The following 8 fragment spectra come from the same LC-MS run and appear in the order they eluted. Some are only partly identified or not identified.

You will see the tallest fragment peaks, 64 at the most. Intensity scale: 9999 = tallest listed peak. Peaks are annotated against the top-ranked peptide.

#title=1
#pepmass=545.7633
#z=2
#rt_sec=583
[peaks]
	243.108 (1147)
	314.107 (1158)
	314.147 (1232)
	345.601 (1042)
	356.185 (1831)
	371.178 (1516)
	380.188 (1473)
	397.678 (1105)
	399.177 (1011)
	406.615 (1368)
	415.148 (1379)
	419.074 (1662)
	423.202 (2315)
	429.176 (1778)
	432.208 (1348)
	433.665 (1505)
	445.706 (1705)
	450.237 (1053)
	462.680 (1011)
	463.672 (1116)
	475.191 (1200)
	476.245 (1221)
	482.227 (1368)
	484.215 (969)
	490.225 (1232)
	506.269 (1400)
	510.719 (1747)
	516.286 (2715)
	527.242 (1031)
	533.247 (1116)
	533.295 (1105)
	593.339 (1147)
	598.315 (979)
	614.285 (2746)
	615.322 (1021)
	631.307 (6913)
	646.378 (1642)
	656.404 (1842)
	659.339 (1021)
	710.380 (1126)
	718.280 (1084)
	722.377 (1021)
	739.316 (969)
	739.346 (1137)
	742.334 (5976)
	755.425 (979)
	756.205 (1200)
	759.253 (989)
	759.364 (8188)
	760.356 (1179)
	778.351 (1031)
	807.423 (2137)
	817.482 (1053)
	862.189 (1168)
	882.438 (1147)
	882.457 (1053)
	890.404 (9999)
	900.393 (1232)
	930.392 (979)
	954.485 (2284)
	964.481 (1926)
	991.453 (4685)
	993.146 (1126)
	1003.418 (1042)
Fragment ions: 631.31 -> y5, 759.36 -> y6 +Q, 380.19 -> y6²⁺, 890.40 -> y7 +M, 445.71 -> y7²⁺, 991.45 -> y8 +T, 614.29 -> y5-NH3, 742.33 -> y6-NH3, 371.18 -> y6-H2O²⁺, 314.15 -> b3-H2O, 475.19 -> int(TMQN)
Ranking:
- VTMQNLNDR, probability 0.75

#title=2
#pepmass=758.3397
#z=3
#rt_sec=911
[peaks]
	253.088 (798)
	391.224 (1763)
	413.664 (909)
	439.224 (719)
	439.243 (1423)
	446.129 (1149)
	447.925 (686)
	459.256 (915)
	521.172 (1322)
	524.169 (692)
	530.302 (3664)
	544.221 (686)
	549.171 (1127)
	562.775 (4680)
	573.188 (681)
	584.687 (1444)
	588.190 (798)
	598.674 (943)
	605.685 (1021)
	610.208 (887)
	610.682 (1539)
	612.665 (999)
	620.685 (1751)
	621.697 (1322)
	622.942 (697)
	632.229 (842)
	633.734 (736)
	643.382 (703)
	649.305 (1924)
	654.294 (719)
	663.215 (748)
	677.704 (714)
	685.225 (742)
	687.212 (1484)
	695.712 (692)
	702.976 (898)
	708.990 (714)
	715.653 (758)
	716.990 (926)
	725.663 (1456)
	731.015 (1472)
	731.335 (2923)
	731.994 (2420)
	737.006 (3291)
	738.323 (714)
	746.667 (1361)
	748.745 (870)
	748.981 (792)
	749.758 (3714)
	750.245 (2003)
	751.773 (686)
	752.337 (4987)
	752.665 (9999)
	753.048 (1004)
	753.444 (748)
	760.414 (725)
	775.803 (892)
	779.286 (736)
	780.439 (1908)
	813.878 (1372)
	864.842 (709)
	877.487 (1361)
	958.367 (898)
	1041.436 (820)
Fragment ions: 459.26 -> y4, 530.30 -> y5 +A, 643.38 -> y6 +I, 780.44 -> y7 +H, 877.49 -> y8 +P, 439.24 -> y8²⁺, 562.78 -> y10²⁺ +C[Carbamidomethyl]S, 715.65 -> y19³⁺, 1041.44 -> b19-NH3²⁺, 737.01 -> precursor-CH4SO³⁺, 752.34 -> precursor-H2O³⁺, 752.67 -> precursor-NH3³⁺
Ranking:
- QM[Oxidation]EKDETVGDC[Carbamidomethyl]SPHIANIGR, probability 0.90
Modifications: oxidation on M2 and carbamidomethylation on C11
Monoisotopic mass: 2272.0212 Da
Precursor error: -10.5 ppm
Share of listed intensity explained: 37%

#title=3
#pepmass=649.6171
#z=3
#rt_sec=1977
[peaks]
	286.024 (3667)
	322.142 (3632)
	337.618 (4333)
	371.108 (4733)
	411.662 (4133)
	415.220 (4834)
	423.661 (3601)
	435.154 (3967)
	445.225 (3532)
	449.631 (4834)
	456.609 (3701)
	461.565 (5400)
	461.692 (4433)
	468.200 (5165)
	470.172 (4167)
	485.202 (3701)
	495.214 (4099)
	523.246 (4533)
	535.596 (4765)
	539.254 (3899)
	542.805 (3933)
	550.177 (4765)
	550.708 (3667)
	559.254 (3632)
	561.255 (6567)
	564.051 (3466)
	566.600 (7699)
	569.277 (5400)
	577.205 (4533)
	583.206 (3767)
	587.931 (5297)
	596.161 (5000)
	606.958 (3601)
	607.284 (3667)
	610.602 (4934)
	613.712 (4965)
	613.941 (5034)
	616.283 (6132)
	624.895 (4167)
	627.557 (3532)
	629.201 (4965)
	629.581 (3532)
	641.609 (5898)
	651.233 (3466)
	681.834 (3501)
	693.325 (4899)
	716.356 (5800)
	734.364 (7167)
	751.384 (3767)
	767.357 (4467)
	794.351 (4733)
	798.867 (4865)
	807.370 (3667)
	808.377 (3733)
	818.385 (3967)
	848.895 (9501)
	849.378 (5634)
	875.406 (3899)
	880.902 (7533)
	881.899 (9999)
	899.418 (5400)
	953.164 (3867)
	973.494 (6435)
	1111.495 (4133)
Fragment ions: 569.28 -> y5, 716.36 -> y6 +F, 415.22 -> y7²⁺ +L, 973.49 -> y9 +GS, 807.37 -> y14²⁺, 880.90 -> y15²⁺ +M[Oxidation], 596.16 -> b5, 798.87 -> y14-NH3²⁺, 848.90 -> y15-CH4SO²⁺, 550.71 -> b10-H2O²⁺
Ranking:
- GEM[Oxidation]M[Oxidation]DLQHGSLFFSTSK, probability 0.90
Modifications: oxidation on M3 and oxidation on M4
Monoisotopic mass: 1945.8550 Da
Precursor error: -13.1 ppm
Share of listed intensity explained: 19%

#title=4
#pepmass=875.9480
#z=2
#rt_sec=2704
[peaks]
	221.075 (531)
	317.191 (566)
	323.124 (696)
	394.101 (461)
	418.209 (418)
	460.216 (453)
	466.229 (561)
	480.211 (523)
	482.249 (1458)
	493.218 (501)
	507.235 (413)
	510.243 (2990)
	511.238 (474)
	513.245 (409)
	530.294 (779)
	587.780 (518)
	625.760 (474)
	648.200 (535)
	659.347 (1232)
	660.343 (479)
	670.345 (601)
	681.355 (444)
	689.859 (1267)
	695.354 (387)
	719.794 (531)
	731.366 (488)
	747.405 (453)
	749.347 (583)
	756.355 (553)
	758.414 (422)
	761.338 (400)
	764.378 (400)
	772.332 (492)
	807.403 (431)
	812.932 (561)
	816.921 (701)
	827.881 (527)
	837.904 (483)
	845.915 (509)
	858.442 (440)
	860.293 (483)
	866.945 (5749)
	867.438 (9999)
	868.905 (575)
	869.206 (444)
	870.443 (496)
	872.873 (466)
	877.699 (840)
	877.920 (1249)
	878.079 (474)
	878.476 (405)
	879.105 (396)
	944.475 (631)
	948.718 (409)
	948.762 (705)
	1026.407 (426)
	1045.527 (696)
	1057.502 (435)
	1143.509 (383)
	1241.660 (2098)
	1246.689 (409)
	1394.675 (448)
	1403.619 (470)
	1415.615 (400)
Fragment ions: 530.29 -> y6, 659.35 -> y7 +E, 758.41 -> y8 +V, 944.48 -> y9 +W, 1045.53 -> y10 +T, 1241.66 -> y12 +PV, 689.86 -> y13²⁺ +H, 510.24 -> b4, 807.40 -> b7 +PVT, 681.36 -> y13-NH3²⁺, 493.22 -> b4-NH3, 482.25 -> a4, 866.95 -> precursor-H2O²⁺, 867.44 -> precursor-NH3²⁺
Ranking:
- QMLHPVTWVELGGGAR, probability 0.90
Modifications: none
Monoisotopic mass: 1749.8985 Da
Precursor error: -9.7 ppm
Share of listed intensity explained: 53%

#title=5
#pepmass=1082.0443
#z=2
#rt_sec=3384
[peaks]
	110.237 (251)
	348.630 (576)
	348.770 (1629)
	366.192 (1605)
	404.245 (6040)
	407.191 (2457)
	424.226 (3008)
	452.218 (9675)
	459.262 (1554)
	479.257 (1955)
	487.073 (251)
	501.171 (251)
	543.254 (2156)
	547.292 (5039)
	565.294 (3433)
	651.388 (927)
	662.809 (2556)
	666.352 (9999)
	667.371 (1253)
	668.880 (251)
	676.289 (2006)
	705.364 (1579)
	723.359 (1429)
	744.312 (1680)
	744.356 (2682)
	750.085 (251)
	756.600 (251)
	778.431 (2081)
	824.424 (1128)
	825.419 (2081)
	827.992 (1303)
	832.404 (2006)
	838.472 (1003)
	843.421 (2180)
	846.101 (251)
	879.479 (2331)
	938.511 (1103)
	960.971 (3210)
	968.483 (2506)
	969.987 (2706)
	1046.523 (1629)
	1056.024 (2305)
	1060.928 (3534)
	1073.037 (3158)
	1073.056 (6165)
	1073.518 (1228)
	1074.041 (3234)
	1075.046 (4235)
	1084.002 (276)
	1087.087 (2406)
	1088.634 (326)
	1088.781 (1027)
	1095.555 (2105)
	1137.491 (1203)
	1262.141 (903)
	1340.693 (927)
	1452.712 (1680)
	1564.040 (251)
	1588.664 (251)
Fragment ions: 404.25 -> y4, 778.43 -> y7 +QFV, 879.48 -> y8 +T, 1095.56 -> y10 +TD, 968.48 -> y18²⁺, 452.22 -> b4, 565.29 -> b5 +I, 666.35 -> b6 +T, 723.36 -> b7 +G, 824.42 -> b8 +T, 547.29 -> b5-H2O, 705.36 -> b7-H2O, 424.23 -> a4, 1073.06 -> precursor-H2O²⁺, 1073.52 -> precursor-NH3²⁺
Ranking:
- NLHSITGTLMTDTQFVSAVK, probability 0.90
Modifications: none
Monoisotopic mass: 2162.1042 Da
Precursor error: -13.9 ppm
Share of listed intensity explained: 46%

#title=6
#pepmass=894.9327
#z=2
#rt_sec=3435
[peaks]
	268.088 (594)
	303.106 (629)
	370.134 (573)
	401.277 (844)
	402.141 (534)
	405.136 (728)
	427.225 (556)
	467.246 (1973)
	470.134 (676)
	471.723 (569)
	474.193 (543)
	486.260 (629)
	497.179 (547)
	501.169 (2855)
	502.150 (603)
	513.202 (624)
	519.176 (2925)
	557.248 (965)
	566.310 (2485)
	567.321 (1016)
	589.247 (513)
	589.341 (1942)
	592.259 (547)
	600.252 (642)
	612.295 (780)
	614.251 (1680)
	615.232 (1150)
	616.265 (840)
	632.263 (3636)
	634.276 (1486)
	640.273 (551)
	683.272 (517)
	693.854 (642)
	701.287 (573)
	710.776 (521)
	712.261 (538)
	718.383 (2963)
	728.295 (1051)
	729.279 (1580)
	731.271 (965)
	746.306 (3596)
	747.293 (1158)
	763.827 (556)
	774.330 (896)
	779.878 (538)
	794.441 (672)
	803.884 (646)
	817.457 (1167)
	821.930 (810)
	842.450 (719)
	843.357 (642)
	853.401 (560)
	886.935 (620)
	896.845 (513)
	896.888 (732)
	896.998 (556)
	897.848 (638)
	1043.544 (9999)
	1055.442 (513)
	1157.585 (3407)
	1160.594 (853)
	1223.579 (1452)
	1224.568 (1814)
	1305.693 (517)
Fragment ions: 589.34 -> y5, 718.38 -> y6 +E, 817.46 -> y7 +V, 1043.54 -> y9 +PE, 1157.59 -> y10 +N, 405.14 -> b4, 519.18 -> b5 +N, 632.26 -> b6 +L, 746.31 -> b7 +N, 843.36 -> b8 +P, 501.17 -> b5-H2O, 502.15 -> b5-NH3, 614.25 -> b6-H2O, 615.23 -> b6-NH3, 728.30 -> b7-H2O, 729.28 -> b7-NH3
Ranking:
- ESGMNLNPEVEGMLIR, probability 0.90
Modifications: none
Monoisotopic mass: 1787.8546 Da
Precursor error: -2.1 ppm
Share of listed intensity explained: 51%

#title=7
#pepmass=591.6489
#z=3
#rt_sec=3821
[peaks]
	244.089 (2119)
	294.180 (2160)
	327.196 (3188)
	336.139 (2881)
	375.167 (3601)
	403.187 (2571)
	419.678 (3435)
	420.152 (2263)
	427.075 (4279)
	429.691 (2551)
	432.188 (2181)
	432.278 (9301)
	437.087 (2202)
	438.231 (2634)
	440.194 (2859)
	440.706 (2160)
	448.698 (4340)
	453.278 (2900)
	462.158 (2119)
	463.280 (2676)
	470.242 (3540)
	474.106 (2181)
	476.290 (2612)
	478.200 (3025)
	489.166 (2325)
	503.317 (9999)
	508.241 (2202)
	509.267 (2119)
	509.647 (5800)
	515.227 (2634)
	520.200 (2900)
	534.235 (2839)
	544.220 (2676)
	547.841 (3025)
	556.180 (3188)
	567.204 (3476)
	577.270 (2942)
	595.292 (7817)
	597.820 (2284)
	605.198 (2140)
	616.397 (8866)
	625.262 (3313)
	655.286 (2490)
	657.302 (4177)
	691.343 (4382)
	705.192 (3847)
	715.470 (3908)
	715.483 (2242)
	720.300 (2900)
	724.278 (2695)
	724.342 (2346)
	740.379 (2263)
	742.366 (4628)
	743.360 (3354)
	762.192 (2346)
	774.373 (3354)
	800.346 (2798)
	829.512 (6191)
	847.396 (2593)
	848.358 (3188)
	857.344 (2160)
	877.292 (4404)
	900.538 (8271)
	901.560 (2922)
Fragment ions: 432.28 -> y4, 503.32 -> y5 +A, 616.40 -> y6 +L, 715.47 -> y7 +V, 829.51 -> y8 +N, 900.54 -> y9 +A, 470.24 -> b5-H2O, 244.09 -> int(GGE), 375.17 -> int(SVMG)
Ranking:
- ISVMGGEQAANVLATIAK, probability 0.90
Modifications: none
Monoisotopic mass: 1771.9502 Da
Precursor error: -14.3 ppm
Share of listed intensity explained: 25%

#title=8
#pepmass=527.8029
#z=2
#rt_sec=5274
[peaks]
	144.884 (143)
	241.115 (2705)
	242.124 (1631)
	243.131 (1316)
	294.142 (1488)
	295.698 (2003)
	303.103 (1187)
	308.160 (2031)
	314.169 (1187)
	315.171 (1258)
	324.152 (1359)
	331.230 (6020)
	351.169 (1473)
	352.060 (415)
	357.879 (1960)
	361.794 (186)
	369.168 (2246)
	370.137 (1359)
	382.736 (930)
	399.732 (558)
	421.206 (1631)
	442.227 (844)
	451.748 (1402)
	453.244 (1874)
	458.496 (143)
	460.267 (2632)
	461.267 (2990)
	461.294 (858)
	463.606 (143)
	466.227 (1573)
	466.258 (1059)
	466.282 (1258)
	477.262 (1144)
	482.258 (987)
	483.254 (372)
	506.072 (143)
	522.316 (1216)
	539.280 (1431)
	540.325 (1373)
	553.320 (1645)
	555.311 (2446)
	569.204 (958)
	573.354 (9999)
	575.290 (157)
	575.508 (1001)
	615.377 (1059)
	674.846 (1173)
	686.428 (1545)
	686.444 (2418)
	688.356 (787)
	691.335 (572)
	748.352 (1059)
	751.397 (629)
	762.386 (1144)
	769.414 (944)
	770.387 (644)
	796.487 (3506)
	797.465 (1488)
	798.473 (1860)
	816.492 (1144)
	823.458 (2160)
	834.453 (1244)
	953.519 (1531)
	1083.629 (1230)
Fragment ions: no ion series assigned
Ranking: no peptide assigned

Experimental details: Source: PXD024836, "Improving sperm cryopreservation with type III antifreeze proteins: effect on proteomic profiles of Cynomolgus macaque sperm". Conditions of this sample: organism: Macaca fascicularis; material: sperm. Enzymatic digestion was performed using trypsin. Acquisition instrument: timsTOF Pro.